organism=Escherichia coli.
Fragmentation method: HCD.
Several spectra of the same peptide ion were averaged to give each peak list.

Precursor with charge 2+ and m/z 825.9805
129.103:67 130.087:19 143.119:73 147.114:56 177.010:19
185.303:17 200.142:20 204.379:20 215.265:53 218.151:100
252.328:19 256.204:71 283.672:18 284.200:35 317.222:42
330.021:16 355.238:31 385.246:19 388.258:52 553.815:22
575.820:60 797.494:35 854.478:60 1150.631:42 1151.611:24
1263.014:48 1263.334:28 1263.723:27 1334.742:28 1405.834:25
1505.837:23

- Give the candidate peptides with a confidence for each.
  {"(cam)-LLAIDRDPQAIAVAK": "99%"}

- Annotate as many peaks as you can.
  y1-H2O at 129.10; y1-NH3 at 130.09; a1 at 143.12; y1 at 147.11; y2-H2O at 200.14; y2 at 218.15; a2 at 256.20; b2 at 284.20; y3 at 317.22; b3 at 355.24; y4 at 388.26; b10 2+ at 575.82; y8 at 797.49; b7 at 854.48; b10 at 1150.63; b11 at 1263.72; b12 at 1334.74

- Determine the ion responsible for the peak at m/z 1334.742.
  The identity of the m/z 1334.742 peak is b12: the first 12 residues (LLAIDRDPQAIA), charge 1+.

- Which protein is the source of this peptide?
  Ribosomal RNA small subunit methyltransferase H (rsmH, P60390), residues 51 to 65.